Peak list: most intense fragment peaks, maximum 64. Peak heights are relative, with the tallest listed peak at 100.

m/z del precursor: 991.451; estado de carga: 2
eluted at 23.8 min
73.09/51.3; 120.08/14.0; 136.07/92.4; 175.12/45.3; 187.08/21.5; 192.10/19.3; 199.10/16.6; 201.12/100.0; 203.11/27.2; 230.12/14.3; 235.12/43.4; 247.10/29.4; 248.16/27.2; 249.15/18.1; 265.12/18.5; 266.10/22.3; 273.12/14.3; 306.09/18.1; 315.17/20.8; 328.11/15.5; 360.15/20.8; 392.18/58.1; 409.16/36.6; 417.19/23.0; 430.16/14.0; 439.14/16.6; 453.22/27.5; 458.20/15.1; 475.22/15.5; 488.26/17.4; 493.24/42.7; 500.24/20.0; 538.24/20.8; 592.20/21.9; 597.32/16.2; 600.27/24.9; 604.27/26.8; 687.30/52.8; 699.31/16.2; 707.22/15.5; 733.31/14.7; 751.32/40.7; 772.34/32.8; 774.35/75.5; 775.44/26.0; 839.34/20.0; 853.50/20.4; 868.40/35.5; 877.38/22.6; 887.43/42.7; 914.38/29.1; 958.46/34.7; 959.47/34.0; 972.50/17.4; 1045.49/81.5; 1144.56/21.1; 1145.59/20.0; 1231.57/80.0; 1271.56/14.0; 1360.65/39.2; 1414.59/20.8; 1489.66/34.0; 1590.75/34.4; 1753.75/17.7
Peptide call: DIYTEESVSALSSFYDR
ID confidence: very strong
Chemical formula: C87H128N20O33 | Bonds covered: 14 of 16 | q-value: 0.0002 | Termini: one end was not made by the enzyme | Residues the ladder does not order: D1-I2, Y15-D16
Labelled peaks: 120.08: imm(F), 136.07: imm(Y), 175.12: y1, 201.12: a2, 247.10: internal YT-H2O, 265.12: internal YT, 273.12: y2-NH3, 392.18: b3, 453.22: y3, 475.22: b4-H2O, 493.24: b4, 600.27: y4, 604.27: b5-H2O, 687.30: y5, 733.31: b6-H2O, 751.32: b6, 774.35: y6, 868.40: y15-H2O²⁺, 877.38: y15²⁺, 887.43: y7, 958.46: y8, 959.47: y8 isotope, 1045.49: y9, 1144.56: y10, 1231.57: y11, 1360.65: y12, 1489.66: y13, 1590.75: y14, 1753.75: y15

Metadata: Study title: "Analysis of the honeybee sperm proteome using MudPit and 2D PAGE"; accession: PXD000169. Species: Apis mellifera. Semen from mature males pooled, sperm pelleted by repeated centrifugation in Hayes solution; trypsin digestion; MudPIT: strong cation exchange then C18 reverse-phase HPLC on Agilent QTOF; 2D PAGE spots on C18 with Agilent ion trap. Experimental condition: material: sperm; time: adult male, 2-3 weeks after emergence; method: MudPIT, strong cation exchange then C18, Agilent QTOF. Proteins were subjected to digestion with trypsin.